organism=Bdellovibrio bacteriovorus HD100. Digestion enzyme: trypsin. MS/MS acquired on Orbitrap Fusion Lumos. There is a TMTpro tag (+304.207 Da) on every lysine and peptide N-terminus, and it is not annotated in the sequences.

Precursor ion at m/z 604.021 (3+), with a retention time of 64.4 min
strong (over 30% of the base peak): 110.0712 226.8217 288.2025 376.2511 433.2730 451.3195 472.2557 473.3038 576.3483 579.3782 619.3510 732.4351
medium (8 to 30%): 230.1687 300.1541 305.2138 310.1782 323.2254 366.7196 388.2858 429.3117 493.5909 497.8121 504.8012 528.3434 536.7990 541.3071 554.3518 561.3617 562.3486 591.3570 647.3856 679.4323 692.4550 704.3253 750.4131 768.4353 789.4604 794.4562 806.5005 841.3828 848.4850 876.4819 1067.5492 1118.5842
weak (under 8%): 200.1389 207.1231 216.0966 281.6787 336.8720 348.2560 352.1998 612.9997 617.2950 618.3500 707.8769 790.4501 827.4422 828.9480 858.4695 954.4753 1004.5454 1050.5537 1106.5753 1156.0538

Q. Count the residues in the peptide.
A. The peptide is 10 residues long.

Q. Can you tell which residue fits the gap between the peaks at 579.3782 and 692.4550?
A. Gap of 113.0768 observed, consistent with residue mass 113.0841 for leucine or isoleucine (L/I).

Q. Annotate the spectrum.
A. 451.3195 [y(1) +K]; 579.3782 [y(2) +Q]; 692.4550 [y(3) +L]; 806.5005 [y(4) +N]; 433.2730 [b(1) +Q]; 619.3510 [b(2) +W]; 732.4351 [b(3) +L]; 789.4604 [b(4) +G]; 876.4819 [b(5) +S]; 1004.5454 [b(6) +Q]; 1118.5842 [b(7) +N]; 562.3486 [y(2)-NH3]; 281.6787 [y(2)-NH3++]; 858.4695 [b(5)-H2O]; 591.3570 [a(2)]; 305.2138 [whole tag]

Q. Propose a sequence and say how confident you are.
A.
* QWLGSQNLQK (very high)